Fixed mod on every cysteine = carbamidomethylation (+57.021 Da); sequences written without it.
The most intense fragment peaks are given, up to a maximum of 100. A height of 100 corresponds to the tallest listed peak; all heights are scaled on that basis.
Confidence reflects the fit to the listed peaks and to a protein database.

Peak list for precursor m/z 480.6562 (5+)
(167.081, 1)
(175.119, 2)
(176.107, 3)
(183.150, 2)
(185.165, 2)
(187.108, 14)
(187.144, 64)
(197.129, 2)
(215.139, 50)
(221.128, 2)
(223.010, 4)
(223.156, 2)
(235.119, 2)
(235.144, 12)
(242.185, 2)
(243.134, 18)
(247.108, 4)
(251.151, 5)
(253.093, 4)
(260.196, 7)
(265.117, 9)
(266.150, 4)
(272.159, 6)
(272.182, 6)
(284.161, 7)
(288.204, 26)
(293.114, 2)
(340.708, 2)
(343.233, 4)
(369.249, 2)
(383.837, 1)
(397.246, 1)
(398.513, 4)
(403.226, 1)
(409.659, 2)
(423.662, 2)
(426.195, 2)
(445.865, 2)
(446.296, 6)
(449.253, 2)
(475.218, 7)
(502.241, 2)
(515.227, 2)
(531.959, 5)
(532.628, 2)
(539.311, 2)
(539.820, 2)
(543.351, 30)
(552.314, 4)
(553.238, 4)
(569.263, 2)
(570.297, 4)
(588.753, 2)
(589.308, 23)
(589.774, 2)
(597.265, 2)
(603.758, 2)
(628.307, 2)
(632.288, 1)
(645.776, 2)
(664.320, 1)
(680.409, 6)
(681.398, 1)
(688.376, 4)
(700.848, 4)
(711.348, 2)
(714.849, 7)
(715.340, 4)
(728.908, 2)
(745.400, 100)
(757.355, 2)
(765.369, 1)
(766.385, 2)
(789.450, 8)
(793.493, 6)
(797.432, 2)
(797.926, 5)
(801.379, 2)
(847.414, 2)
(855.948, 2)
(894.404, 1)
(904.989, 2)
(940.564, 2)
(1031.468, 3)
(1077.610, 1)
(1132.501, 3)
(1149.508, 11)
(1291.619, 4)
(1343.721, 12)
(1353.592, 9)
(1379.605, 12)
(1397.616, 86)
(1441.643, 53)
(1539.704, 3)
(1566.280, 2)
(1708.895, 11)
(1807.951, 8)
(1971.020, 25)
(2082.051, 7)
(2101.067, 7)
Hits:
1. SVLEYVDHLHEHFLHPSVIK: 0.99
Modified residues: none; Molecular formula: C112H167N29O30; Intensity explained: 27%; Cleavages seen: 14 of 19; Source protein: Mandelate racemase/muconate lactonizing enzyme C-terminal domain-containing protein (BJF96_g3014, A0A2J8F7A9); Residues: 383-402; Order not shown by the fragments: S1-V2, L3-E4, H10-E11, S17-V18, I19-K20
Marked peaks:
187.108,b2
215.139,y4-NH3^2
242.185,y2-H2O
260.196,y2
266.150,internal-PSV-H2O
272.182,y5^2
284.161,internal-PSV
340.708,y6^2
397.246,y7^2
446.296,y4
515.227,internal-YVDH
531.959,y13^3
539.311,y9^2
543.351,y5
570.297,y14^3
680.409,y6
728.908,y12^2
793.493,y7
797.432,y13^2
940.564,y8
1077.610,y9
1343.721,y11
1708.895,y14
1807.951,y15
1971.020,y16
2082.051,y17-H2O

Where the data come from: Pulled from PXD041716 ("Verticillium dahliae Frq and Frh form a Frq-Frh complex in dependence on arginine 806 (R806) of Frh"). Sample origin: Verticillium dahliae JR2. Experimental condition: strain: JR2; material: mycelium; medium: simulated xylem medium; time: 2 days; extract: GFP pull-down eluate. Cleaved with trypsin. Which instrument? Q Exactive HF. Processing: isotope clusters collapsed and converted to charge 1; other peaks left as measured.